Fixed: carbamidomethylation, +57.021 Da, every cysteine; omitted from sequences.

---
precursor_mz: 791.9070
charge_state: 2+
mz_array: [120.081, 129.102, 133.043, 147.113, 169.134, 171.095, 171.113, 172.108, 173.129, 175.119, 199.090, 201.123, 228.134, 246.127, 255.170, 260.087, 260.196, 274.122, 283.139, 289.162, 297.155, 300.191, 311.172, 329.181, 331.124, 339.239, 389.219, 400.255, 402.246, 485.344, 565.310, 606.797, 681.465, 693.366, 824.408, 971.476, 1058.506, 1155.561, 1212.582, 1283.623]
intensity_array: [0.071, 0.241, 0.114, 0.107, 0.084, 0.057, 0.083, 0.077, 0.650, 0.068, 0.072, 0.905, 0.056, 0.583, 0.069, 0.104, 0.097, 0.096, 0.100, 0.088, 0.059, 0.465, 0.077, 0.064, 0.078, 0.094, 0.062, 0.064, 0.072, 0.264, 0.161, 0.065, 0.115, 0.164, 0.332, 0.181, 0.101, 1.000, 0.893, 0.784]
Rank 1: SIVAGPSFMQYLNR
Assignment confidence: firm
Cleavages seen: 12 of 13 | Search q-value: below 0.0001 | From protein: Uncharacterized protein (NVIE_019630, A0A060HI01) | Residues: 46-59 | Neutral mass: 1581.799 Da | Order not fixed by the main ion series: S1-I2
Peak identities: y1 175.12, y2 289.16, y3 402.25, y4 565.31, y5 693.37, y6 824.41, y7 971.48, y8 1058.51, y9 1155.56, y10 1212.58, y10^2+ 606.80, y11 1283.62, b2 201.12, b3 300.19, a2 173.13, int(VA) 171.11, int(LN) 228.13, imm F 120.08

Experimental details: The sample originates from Nitrososphaera viennensis EN76. Biomass filtered, bead-beating lysis, TRIzol protein extraction, methanol/acetone wash, in-solution Lys-C/trypsin digestion, desalting; 0.5 µg peptides on EASY-Spray C18, label-free DDA HCD on Q Exactive Plus. Sample details: strain: EN76; material: cells; treatment: copper limitation (TETA chelator); time: 13 days; extract: TRIzol protein extract. Protease used: trypsin. Instrument | Q Exactive Plus. Processing: isotope clusters collapsed and converted to charge 1; other peaks left as measured.